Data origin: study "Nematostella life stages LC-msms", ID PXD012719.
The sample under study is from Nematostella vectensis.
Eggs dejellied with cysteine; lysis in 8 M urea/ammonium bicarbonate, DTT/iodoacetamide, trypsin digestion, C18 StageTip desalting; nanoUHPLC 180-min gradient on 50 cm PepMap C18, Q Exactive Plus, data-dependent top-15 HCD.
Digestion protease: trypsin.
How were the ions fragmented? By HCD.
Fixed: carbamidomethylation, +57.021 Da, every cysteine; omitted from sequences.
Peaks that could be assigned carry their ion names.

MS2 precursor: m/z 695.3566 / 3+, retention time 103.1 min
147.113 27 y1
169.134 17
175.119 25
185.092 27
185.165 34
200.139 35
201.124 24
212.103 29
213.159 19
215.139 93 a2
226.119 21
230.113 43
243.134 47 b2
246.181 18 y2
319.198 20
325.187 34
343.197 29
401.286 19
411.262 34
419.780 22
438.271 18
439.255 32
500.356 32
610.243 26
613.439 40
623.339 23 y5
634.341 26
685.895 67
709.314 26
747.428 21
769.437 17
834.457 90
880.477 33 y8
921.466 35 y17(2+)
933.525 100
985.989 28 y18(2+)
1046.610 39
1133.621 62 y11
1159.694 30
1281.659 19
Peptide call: IEDDLEHVGPVSAVYDVVK
Confidence in the match: 90%
Not ruled out: none found
Modified residues: none
Theoretical neutral mass: 2083.0474 Da
Matched intensity: 26%
Organism: Nematostella vectensis
Order taken from the database: D3-V8, G9-V11, S12-V14, Y15-V17